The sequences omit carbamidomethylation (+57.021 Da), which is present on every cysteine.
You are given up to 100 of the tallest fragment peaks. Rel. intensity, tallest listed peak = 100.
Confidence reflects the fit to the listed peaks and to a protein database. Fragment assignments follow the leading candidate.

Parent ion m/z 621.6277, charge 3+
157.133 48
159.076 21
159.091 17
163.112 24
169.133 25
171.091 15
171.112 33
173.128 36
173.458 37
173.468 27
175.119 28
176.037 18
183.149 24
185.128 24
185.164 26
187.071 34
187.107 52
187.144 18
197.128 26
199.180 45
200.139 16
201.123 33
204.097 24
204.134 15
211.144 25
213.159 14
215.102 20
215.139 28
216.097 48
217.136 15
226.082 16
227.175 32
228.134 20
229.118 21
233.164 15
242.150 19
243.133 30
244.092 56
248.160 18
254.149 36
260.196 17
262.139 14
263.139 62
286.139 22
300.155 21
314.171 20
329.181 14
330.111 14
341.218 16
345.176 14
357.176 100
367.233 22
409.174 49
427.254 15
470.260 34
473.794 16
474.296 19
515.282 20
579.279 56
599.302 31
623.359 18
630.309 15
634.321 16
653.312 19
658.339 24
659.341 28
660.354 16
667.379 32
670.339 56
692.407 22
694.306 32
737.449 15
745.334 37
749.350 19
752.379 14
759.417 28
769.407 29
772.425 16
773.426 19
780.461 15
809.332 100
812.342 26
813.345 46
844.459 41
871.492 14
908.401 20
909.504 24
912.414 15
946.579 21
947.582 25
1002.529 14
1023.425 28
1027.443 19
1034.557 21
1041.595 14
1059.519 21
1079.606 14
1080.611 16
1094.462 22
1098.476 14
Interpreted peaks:
a2 216.10
b2-H2O 226.08
internal-AVA 242.15
b2 244.09
y2 262.14
internal-VAD 286.14
internal-EAV 300.16
internal-IEA 314.17
a3 329.18
y3-CH4SO 345.18
b3 357.18
y3 409.17
internal-LIEA 427.25
b4 470.26
y5-CH4SO 515.28
y5 579.28
b5 599.30
y6-CH4SO 630.31
b6-NH3 653.31
b6 670.34
y6 694.31
y14-NH3++ 745.33
b7-NH3 752.38
b7 769.41
y7 809.33
y8 908.40
y9 1023.43
y10 1094.46
Ranking:
* NELIEAVADVDDGIM(ox)DK | 99%
Theoretical neutral mass: 1861.8615 Da
Precursor error: -0.1 ppm
Explained intensity: 35%
Precursor neutral mass: 1861.861 Da

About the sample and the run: The peptides result from digestion with trypsin. The instrument in this experiment was Orbitrap Fusion; ions were fragmented by HCD.